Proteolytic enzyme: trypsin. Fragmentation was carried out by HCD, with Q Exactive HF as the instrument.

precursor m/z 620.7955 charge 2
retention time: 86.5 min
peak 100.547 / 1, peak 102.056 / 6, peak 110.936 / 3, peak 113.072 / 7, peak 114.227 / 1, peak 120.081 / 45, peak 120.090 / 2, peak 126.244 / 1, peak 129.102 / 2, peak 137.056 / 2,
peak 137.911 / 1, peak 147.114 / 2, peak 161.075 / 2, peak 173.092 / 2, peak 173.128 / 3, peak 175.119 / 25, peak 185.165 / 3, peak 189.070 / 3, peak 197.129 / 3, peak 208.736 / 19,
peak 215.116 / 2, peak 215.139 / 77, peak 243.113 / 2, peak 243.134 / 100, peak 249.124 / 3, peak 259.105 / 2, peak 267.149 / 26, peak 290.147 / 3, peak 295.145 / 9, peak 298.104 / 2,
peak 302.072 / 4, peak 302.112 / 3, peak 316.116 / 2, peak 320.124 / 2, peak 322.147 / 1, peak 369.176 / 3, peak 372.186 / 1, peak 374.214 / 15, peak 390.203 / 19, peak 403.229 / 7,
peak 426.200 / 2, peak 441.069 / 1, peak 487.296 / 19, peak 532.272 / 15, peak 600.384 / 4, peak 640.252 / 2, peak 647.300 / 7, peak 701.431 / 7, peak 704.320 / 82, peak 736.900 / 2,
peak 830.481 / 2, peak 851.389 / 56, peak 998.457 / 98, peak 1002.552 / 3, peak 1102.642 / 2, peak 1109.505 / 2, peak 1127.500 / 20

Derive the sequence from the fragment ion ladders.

The 2+ precursor ion, m/z 620.7955, has neutral mass 1239.576 Da.

y series, C-terminal end first, starting from the mass of water plus a proton (19.018):
y1 175.119: +156.101 = R
y2 290.147: +115.028 = D
y3 403.229: +113.082 = L/I
y4 532.272: +129.043 = E
y5 647.300: +115.028 = D
y6 704.320: +57.020 = G
y7 851.389: +147.069 = F
y8 998.457: +147.068 = F
y9 1127.500: +129.043 = E
Step from the last y ion to MH+: 113.08 = L/I

b series, N-terminal end first, starting from the mass of a proton (1.007):
b2 243.134: +242.127 = maybe E + L/I, or K + N; order not shown
b3 390.203: +147.069 = F

IEFFGDEIDR matches; calculated mass 1239.577 Da. Note that the steps do not separate L from I.

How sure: very high, 99%
Marked peaks:
102.056	E immonium
120.081	F immonium
175.119	y1
215.139	a2
243.134	b2
267.149	FF-CO internal
290.147	y2
295.145	FF internal
320.124	FGD internal
390.203	b3
403.229	y3
426.200	y7²⁺
532.272	y4
647.300	y5
704.320	y6
851.389	y7
998.457	y8
1127.500	y9
Likely co-fragmented peptide: EADVNEKEIETLIAQR [z=3] - b3 316.116, y3 374.214, y4 487.296, y5 600.384, y6 701.431